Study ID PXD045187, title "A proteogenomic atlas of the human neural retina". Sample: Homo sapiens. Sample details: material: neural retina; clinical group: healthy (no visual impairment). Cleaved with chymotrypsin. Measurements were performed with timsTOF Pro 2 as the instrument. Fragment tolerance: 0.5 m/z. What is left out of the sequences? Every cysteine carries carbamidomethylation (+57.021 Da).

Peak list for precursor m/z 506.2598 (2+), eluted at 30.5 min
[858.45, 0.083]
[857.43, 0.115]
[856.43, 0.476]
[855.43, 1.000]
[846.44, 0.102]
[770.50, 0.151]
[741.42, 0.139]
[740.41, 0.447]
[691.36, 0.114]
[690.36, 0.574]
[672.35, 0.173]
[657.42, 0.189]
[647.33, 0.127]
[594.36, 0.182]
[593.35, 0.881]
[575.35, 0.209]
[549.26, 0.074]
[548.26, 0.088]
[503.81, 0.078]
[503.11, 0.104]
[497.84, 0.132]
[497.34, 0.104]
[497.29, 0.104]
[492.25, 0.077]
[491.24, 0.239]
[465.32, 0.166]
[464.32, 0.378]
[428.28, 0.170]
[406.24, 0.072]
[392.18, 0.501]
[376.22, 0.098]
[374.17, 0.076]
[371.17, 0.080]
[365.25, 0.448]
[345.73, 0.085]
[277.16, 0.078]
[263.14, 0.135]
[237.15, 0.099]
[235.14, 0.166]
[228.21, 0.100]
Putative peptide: GVDFEVKAF (confidence 0.99)
Mods: none | Formula: C48H70N10O14 | Calculated mass: 1010.5073 Da | Precursor mass error: -2.2 ppm | Bonds covered: 7 of 8 | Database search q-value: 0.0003 | Measured neutral mass: 1010.505 Da | Cleavage: one end was not made by the enzyme | Order not shown by the fragments: G1-V2
Peak labels:
- 855.43: y7
- 593.35: y5
- 856.43: y7 M+1
- 365.25: y3
- 740.41: y6
- 464.32: y4
- 575.35: y5-18
- 594.36: y5 M+1
- 428.28: y7^2+
- 741.42: y6 M+1
- 647.33: b6
- 497.29: p-18^2+
- 846.44: b8
- 237.15: y2
- 548.26: b5